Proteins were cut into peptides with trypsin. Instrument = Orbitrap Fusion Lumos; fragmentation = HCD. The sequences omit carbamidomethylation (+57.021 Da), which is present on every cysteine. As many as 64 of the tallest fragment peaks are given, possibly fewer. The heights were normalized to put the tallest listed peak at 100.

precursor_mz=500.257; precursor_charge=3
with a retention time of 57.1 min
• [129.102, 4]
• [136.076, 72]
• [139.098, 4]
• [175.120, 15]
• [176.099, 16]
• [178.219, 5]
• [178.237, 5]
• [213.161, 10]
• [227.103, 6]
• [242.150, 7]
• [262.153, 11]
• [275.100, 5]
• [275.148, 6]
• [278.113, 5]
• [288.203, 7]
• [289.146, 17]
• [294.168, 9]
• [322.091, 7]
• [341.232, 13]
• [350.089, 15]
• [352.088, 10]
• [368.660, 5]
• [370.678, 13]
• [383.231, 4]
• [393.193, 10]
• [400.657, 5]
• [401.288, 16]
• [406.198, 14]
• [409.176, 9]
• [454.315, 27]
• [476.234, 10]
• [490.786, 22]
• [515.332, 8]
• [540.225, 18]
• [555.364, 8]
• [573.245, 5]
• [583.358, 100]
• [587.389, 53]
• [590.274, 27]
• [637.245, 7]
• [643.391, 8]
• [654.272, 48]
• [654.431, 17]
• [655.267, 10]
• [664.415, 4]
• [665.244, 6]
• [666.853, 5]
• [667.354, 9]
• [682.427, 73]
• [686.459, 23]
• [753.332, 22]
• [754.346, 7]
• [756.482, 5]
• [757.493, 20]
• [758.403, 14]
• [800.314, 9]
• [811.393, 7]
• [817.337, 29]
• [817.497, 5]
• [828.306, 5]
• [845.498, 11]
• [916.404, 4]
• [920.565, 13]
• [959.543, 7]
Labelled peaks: 175.120 y1+ +R, 262.153 y2+ +S, 393.193 y3+ +M, 540.225 y4+ +M[+15.9949], 654.272 y5+ +N, 817.337 y6+ +Y, 409.176 y6++, 916.404 y7+ +V, 341.232 b3+ +RAL, 454.315 b4+ +L, 583.358 b5+ +E, 682.427 b6+ +V, 845.498 b7+ +Y, 959.543 b8+ +N, 476.234 y4-CH4SO+, 590.274 y5-CH4SO+, 637.245 y5-NH3+, 800.314 y6-NH3+, 400.657 y6-NH3++, 664.415 b6-H2O+, 555.364 a5+, 654.431 a6+, 817.497 a7+, 278.113 int YN, 136.076 imm(Y)
Leading candidate: RALLEVYNM[+15.9949]MSR 80%; else RALLEVYNMM[+15.9949]SR 20%
The fragments leave the site open.
Precursor neutral mass: 1497.749 Da